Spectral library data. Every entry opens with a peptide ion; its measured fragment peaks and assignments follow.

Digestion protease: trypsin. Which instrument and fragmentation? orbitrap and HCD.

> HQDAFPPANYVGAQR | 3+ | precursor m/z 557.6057
599.255/100 = b5+
136.075/100 = immonium Y
431.235/68 = y4+
200.139/52
110.071/42 = immonium H
530.304/37 = y5+
120.081/29 = immonium F
230.076/28
452.185/27 = b4+
169.133/26
197.128/26
536.777/24 = y10++
807.403/23 = y7+
175.118/21 = y1+
693.364/21 = y6+
600.251/20
975.489/18 = y9+
393.139/17
183.113/17
571.256/16 = b10++
878.437/15 = y8+
266.125/14 = b2+
329.148/9
669.846/8
391.106/8
348.659/8 = b6++
129.102/8
202.083/8
392.032/7
141.101/7 = internal-PA-CO
101.071/7 = immonium Q
380.193/6 = internal-PPAN
169.097/6 = internal-PA
978.437/6 = b9+
381.151/6 = b3+
958.467/6 = y9-NH3+
813.425/5
743.390/5
249.095/5 = b2-NH3+
461.189/5
157.133/5
129.066/4 = internal-GA
Probability: 0.99

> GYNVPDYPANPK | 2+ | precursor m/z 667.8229
901.439/100 = y8+
335.135/74 = b3+
129.102/42 = y1-H2O+
193.097/32 = a2+
221.092/31 = b2+
689.363/29 = y6+
526.298/24 = y5+
650.405/24
244.166/23 = y2+
359.029/23
256.165/22
226.118/20
147.113/19 = y1+
209.092/18
136.075/17 = immonium Y
290.147/17
226.450/17
406.209/17
370.251/16
186.124/16 = internal-NV-CO
451.224/16 = y8++
283.139/15 = internal-PAN
640.424/15
369.252/14
658.280/12 = internal-PDYPAN
658.854/12
169.134/11
307.141/11 = a3+
555.331/11
430.089/11
606.285/10
341.014/10
376.149/9 = internal-PDY
122.072/9
389.184/9
184.110/9
446.206/9 = internal-YPAN
263.150/8
214.121/8 = internal-NV
451.734/7
226.477/7
483.338/7
356.071/7
215.139/7
175.517/7
619.302/6
390.284/6
230.934/6
Probability: 0.99

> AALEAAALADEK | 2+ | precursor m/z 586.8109
788.408/100 = y8+
917.456/64 = y9+
136.076/51
129.102/51 = y1-H2O+
133.061/44
243.135/44
717.382/39 = y7+
226.474/35
646.336/34 = y6+
249.161/31
226.446/26
615.284/26
687.541/25
256.168/24 = b3+
276.155/24 = y2+
143.082/23 = b2+
147.113/23 = y1+
120.080/23
743.455/23
268.168/22
314.175/22
488.236/22
899.415/21
726.676/20
244.169/20
541.669/19
462.215/19 = y4+
341.605/17
261.334/17
396.496/16
159.113/16
327.955/16
213.087/15
Probability: 0.99

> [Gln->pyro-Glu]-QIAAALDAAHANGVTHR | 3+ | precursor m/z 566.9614
136.075/100
207.112/79 = b2-H2O+
623.811/32
296.160/31 = b3+
199.180/28
680.351/26
794.412/26 = y16++
666.839/25 = y13++
235.107/24
542.281/23
631.333/22
249.158/21
227.175/21
175.118/21 = y1+
896.426/19
907.503/18
367.196/17 = b4+
754.388/16 = y7+
115.087/13 = internal-AA-CO
702.348/13
574.778/12 = y11++
197.128/12 = a2+
110.071/11 = immonium H
129.102/11
334.175/10
446.229/10 = y8++
120.081/10
683.353/6 = y6+
759.371/6
1083.535/5
513.771/5
277.153/5
830.400/5
569.312/5 = y5+
631.826/5
475.255/5
840.390/5
542.794/5
621.330/4
159.076/4
300.156/4 = internal-ALD
225.122/4 = b2+
457.227/4
516.287/4
445.245/4
157.134/4
143.081/4 = internal-AA
120.607/3
Probability: 0.99

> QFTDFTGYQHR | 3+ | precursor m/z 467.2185
120.081/100 = immonium F
201.123/93
577.332/64
660.313/45 = y5+
722.409/43
187.144/38
136.075/38 = immonium Y
185.092/34
391.193/33
761.372/33 = y6+
634.317/30
575.339/29
527.273/28
434.086/28
381.189/24 = y6++
173.129/24
688.366/24
231.113/24
478.747/23
504.279/22
229.118/20
261.125/19
474.200/19 = b4-H2O+
733.390/19
226.461/19
129.102/17
351.852/17
213.087/17
147.113/16
204.134/16
217.137/15
169.133/15
603.297/15 = y4+
358.106/15
317.218/15
175.119/14 = y1+
312.178/14 = y2+
476.268/14
167.080/13
429.145/13
130.086/13
235.108/13
344.195/13
734.383/12
182.081/12
621.277/12 = b5-H2O+
262.151/12
440.239/12 = y3+
638.310/12
687.391/11
519.291/11
141.103/11
330.665/10 = y5++
362.025/10
491.232/10
364.024/9
480.284/9
905.512/9
169.097/9
820.407/9
673.386/9
141.066/8
157.097/8
215.136/8
Probability: 0.99